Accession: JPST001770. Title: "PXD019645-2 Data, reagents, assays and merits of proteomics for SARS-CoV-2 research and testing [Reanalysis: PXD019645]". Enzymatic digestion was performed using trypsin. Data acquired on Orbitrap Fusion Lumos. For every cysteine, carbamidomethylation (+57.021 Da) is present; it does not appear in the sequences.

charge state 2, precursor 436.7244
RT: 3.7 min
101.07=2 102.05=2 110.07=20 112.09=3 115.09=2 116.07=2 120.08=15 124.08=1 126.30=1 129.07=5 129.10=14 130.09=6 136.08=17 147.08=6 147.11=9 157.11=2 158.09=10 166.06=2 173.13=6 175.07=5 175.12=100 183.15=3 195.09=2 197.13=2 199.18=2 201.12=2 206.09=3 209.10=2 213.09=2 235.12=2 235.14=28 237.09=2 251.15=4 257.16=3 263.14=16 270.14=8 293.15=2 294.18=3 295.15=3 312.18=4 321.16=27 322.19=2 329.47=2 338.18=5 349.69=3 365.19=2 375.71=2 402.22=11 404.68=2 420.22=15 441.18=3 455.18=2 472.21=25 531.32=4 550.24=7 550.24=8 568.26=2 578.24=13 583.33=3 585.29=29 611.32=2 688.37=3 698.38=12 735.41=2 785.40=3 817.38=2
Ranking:
1) SSLLCHR (80%)
2) SSLICHR (20%)
The sequence fits with Ile and with Leu.
Observed mass: 871.434 Da
Fragment ions for the first candidate: immonium H at 110.07, immonium R-NH3 at 112.09, a2+ at 147.08, y1-H2O+ at 157.11, y1-NH3+ at 158.09, int. SL-CO at 173.13, b2+ at 175.07, y1+ at 175.12, int. SL at 201.12, b3-H2O+ at 270.14, y4++ at 293.15, y2-NH3+ at 295.15, y2+ at 312.18, y5++ at 349.69, y3-NH3+ at 455.18, y3+ at 472.21, y4-NH3+ at 568.26, y4+ at 585.29, y5+ at 698.38, y6+ at 785.40